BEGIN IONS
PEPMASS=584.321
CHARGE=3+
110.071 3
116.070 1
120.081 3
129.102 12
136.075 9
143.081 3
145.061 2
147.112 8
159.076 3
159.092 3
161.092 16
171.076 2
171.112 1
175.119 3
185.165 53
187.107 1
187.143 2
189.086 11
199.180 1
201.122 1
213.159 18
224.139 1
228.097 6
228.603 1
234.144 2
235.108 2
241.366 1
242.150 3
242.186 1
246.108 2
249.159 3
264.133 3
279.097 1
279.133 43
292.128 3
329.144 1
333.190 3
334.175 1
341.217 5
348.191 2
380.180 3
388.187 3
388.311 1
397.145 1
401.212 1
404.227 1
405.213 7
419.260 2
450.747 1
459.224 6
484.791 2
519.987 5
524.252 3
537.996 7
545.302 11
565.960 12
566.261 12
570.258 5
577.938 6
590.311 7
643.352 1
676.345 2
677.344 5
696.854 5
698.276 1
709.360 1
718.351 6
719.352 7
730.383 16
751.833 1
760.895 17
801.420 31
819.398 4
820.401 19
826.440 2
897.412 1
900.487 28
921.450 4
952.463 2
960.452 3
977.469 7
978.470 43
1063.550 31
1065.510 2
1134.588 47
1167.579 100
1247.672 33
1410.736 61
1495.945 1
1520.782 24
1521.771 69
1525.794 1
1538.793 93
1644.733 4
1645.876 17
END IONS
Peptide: VIQYLAYVASSHK[Carbamidomethyl]SK
Match confidence: 80%
Could also be: VIQYLAYVASSH[Carbamidomethyl]KSK, 10%
Too few site-determining ions to place the modification firmly.
Observed mass: 1749.941 Da
Ion assignments under the best match:
  147.112 y1
  234.144 y2
  419.260 y3
  643.352 y5
  730.383 y6
  801.420 y7
  401.212 y7(2+)
  900.487 y8
  450.747 y8(2+)
  1063.550 y9
  1134.588 y10
  1247.672 y11
  1410.736 y12
  1538.793 y13
  826.440 y14(2+)
  213.159 b2
  341.217 b3
  129.102 y1-H2O
  1520.782 y13-H2O
  1521.771 y13-NH3
  760.895 y13-H2O(2+)
  185.165 a2
  159.076 int. AS
  171.112 int. VA
  228.097 int. ASS-H2O
  235.108 int. AY
  242.150 int. IQ
  246.108 int. ASS
  264.133 int. QY-CO
  292.128 int. QY
  334.175 int. AYV
  348.191 int. YLA
  405.213 int. IQY
  110.071 imm H
  136.075 imm Y

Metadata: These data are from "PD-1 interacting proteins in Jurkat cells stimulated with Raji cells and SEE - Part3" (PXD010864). Sample species: Homo sapiens. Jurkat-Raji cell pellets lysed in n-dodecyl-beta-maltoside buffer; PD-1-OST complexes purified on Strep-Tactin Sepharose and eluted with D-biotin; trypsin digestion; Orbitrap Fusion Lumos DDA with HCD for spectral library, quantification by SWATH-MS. Recorded for this sample: strain: Jurkat T cells with Raji B cells; material: cell lysate; extract: Strep-Tactin affinity purification of PD-1 complexes. Enzyme: trypsin. Acquisition instrument: Orbitrap Fusion Lumos. Fragment peaks have been charge-reduced to 1+ wherever their charge could be determined.